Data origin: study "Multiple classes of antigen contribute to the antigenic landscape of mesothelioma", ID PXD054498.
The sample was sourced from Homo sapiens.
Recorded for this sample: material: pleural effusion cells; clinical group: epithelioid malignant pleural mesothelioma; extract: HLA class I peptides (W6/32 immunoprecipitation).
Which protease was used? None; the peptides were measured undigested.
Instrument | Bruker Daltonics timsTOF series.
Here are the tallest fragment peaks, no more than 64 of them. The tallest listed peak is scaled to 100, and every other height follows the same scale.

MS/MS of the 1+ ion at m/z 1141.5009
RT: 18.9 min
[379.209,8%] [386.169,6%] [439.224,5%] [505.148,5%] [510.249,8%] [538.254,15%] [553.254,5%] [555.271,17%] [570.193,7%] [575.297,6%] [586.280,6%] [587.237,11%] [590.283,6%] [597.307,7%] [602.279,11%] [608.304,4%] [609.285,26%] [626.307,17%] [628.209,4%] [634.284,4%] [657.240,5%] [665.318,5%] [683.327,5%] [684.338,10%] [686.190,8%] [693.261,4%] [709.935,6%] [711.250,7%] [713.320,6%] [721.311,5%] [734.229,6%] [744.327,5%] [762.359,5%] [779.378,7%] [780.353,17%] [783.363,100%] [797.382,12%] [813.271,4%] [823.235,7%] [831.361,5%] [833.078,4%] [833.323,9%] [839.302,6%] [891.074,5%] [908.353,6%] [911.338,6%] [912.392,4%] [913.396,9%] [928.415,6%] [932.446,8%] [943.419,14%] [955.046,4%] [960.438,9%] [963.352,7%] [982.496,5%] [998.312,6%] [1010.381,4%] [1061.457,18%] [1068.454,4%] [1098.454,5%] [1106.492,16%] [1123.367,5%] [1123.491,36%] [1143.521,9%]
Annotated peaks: 587.237 y5 | 783.363 y7 +PV | 912.392 y8 +E | 555.271 b5 | 626.307 b6 +A | 683.327 b7 +G | 797.382 b8 +N | 960.438 b9 +Y | 538.254 b5-NH3 | 608.304 b6-H2O | 609.285 b6-NH3 | 665.318 b7-H2O | 779.378 b8-H2O | 780.353 b8-NH3 | 943.419 b9-NH3 | 932.446 a9 | 1123.491 precursor-H2O | 439.224 int(PVAGN) | 602.279 int(PVAGNY)
Putative peptide: QTEPVAGNYY (99%)
Modified residues: none
Formula: C51H72N12O18
Precursor error: -13.3 ppm
Cleavages seen: 7 of 9
Taxon: Homo sapiens
Measured neutral mass: 1140.494 Da
Order taken from the database: Q1-T2, P4-V5